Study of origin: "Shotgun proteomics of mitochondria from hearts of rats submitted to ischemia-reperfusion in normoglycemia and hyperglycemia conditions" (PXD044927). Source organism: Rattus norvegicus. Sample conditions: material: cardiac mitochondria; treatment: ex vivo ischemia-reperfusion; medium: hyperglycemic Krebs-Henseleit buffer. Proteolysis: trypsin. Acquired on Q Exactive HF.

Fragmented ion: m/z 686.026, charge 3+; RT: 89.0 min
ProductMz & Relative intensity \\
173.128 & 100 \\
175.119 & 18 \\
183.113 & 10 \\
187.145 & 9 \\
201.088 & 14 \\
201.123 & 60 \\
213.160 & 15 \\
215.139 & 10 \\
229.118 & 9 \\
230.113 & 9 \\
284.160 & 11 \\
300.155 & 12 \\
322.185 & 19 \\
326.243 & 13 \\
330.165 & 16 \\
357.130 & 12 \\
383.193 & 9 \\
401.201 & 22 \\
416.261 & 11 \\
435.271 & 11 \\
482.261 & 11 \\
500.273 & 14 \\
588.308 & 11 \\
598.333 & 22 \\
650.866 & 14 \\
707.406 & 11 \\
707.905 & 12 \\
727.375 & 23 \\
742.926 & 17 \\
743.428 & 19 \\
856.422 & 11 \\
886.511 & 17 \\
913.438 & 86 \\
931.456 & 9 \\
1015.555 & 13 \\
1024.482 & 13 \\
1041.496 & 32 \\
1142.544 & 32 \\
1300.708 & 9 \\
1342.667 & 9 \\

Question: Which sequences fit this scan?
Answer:
1. SLEAVITSLTQGEEYLFR (high)

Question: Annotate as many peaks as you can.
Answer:
m/z 173.128: a2
m/z 175.119: y1
m/z 183.113: b2-H2O
m/z 187.145: internal-IT-CO
m/z 201.088: internal-EA
m/z 201.123: b2
m/z 213.160: internal-VI
m/z 215.139: internal-IT
m/z 230.113: internal-TQ
m/z 300.155: internal-EAV
m/z 322.185: y2
m/z 330.165: b3
m/z 383.193: b4-H2O
m/z 401.201: b4
m/z 435.271: y3
m/z 482.261: b5-H2O
m/z 500.273: b5
m/z 598.333: y4
m/z 727.375: y5
m/z 856.422: y6
m/z 913.438: y7
m/z 1015.555: b10
m/z 1041.496: y8
m/z 1142.544: y9
m/z 1342.667: y11